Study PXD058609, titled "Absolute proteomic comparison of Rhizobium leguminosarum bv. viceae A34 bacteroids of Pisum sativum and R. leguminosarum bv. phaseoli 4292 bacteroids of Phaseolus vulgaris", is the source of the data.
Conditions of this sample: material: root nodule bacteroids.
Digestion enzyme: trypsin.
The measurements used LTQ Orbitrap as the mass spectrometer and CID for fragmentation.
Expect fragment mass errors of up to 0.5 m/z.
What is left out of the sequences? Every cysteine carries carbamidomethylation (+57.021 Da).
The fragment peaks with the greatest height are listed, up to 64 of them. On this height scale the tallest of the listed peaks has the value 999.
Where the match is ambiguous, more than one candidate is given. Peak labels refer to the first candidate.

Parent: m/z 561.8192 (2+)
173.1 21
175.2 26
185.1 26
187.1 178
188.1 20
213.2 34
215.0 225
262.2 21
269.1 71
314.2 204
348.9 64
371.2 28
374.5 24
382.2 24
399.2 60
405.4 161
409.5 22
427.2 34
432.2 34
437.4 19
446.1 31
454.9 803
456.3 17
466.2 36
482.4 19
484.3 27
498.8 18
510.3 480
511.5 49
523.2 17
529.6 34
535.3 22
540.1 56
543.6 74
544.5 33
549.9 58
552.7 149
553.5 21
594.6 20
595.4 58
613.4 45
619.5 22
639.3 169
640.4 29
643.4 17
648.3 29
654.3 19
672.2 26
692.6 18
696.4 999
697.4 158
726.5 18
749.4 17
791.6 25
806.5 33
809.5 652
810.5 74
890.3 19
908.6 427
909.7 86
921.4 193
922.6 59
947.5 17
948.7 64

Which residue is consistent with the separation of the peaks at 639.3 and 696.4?
The spacing comes out at 57.1. That corresponds to glycine (G), residue mass 57.0.

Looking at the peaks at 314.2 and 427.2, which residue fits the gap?
The separation is 113.0, consistent with leucine or isoleucine (L/I) at residue mass 113.1.

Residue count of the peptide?
Residue count: 10.

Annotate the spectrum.
y1	175.2
a2	187.1
b2	215.0
b3	314.2
y6^2+	348.9
y7^2+	405.4
b4-H2O	409.5
b4	427.2
y8^2+	454.9
b5	484.3
y4	510.3
parent-H2O^2+	552.7
b6-H2O	595.4
b6	613.4
y5	639.3
y5 iso1	640.4
y6	696.4
y6 iso1	697.4
y7-H2O	791.6
y7	809.5
y7 iso1	810.5
y8	908.6
y8 iso1	909.7
b9	948.7

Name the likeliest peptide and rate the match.
TIVIGEPTHR
Probability: 99%
Not ruled out: none

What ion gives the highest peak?
The signal at m/z 696.4 corresponds to y6, namely the last 6 residues (GEPTHR), charge 1+.

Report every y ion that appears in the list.
y1, y4, y5, y6, y7 and y8.